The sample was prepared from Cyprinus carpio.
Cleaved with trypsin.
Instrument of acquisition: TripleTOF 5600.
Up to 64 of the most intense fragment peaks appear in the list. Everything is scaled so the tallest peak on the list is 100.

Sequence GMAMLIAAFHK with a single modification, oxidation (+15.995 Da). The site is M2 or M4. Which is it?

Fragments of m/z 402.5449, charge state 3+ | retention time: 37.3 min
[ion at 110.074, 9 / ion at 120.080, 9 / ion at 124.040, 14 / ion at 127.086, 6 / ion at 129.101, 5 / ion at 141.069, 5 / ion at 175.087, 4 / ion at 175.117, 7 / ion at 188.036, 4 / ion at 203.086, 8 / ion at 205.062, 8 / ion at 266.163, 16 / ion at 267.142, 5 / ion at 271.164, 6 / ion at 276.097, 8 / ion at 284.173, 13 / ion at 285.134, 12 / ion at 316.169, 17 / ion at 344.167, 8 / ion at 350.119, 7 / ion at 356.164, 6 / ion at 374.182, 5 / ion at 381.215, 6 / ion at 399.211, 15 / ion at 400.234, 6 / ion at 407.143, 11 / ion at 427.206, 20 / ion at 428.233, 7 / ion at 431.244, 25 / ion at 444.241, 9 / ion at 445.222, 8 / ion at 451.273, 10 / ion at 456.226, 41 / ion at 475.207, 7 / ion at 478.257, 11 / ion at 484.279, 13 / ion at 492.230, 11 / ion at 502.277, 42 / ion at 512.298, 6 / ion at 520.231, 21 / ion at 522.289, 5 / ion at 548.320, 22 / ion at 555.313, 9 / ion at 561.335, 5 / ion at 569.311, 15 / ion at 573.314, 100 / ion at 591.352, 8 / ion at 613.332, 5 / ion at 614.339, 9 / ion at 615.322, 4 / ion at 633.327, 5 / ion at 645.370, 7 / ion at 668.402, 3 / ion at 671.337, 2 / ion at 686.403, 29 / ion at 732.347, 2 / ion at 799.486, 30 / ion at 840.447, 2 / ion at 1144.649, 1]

With the modification on M2 there is a fit to b2 at 205.062 and b3 at 276.097; with it on M4 there is not. The site is M2: GM(ox)AMLIAAFHK.

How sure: very likely, 90%
Alternatives: GMAM(ox)LIAAFHK, long shot, 5%
Ion assignments for the first candidate: 573.314: y5, 502.277: y4, 456.226: b5-CH4SO, 799.486: y7, 686.403: y6, 431.244: y3, 520.231: b5, 316.169: int(AML), 266.163: y2-H2O, 569.311: b6-CH4SO, 284.173: y2, 285.134: int(FH), 492.230: a5, 407.143: b4, 120.080: Imm-F, 110.074: Imm-H, 276.097: b3, 203.086: int(AM), 205.062: b2, 350.119: int(M(ox)AM), 381.215: p-CH4SO^3+, 267.142: y2-NH3